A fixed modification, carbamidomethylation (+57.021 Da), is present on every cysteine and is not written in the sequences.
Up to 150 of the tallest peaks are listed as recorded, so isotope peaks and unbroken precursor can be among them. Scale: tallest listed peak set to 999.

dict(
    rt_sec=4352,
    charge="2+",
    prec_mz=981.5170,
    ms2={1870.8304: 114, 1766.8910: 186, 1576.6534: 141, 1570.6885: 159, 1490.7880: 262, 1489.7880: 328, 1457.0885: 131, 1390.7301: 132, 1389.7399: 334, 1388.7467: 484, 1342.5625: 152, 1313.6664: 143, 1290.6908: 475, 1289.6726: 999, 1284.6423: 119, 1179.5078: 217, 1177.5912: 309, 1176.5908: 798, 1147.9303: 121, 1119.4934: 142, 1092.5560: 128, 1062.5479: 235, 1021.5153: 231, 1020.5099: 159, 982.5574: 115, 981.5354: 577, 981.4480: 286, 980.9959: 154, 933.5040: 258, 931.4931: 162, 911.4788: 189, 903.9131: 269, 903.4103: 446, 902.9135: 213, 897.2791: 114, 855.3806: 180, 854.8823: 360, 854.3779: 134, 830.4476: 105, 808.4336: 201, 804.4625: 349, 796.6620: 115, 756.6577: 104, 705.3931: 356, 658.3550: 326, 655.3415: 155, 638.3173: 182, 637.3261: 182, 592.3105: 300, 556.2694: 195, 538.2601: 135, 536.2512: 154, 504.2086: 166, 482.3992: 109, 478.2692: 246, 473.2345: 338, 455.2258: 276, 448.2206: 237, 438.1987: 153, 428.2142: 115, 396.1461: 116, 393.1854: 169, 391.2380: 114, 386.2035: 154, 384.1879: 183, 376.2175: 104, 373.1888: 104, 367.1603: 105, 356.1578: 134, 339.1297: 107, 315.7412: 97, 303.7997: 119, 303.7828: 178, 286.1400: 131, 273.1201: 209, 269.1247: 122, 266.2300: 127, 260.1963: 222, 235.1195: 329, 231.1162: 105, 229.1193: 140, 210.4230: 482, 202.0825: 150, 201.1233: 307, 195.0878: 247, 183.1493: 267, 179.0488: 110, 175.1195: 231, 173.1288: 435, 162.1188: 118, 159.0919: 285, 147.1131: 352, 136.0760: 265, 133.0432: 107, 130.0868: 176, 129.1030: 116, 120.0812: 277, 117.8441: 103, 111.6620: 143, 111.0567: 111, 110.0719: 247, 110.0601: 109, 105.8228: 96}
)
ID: SLSNATVINEEVLNSMLK
Estimated confidence: confident, 99%
Modified residues: none; Monoisotopic mass: 1961.0139 Da; Precursor error: +2.8 ppm; Intensity explained: 38%; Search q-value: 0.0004; Source protein: Signal recognition particle 54 kDa protein (LOC116307628, A0A6P8JAB2); Residues: 16-33; Measured neutral mass: 1961.019 Da; Order taken from the database: S1-L2, S3-A5
Ion assignments:
* 1289.6726 = y(11)
* 1176.5908 = y(10)
* 1388.7467 = y(12)
* 173.1288 = a(2)
* 705.3931 = y(6)
* 147.1131 = y(1)
* 804.4625 = y(7)
* 473.2345 = b(5)
* 1389.7399 = y(12) 13C
* 1489.7880 = y(13)
* 1177.5912 = y(10) 13C
* 201.1233 = b(2)
* 592.3105 = y(5)
* 455.2258 = b(5)-H2O
* 1490.7880 = y(13) 13C
* 933.5040 = y(8)
* 478.2692 = y(4)
* 1062.5479 = y(9)
* 260.1963 = y(2)
* 273.1201 = SNA internal
* 556.2694 = b(6)-H2O
* 384.1879 = b(4)-H2O
* 130.0868 = y(1)-NH3
* 655.3415 = b(7)-H2O
* 386.2035 = LSNA internal
* 129.1030 = y(1)-H2O
* 391.2380 = y(3)

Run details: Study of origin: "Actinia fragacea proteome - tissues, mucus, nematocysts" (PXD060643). The sample analysed here came from Actinia fragacea. Digestion: trypsin. The spectra come from Q Exactive HF, and fragmentation was by HCD.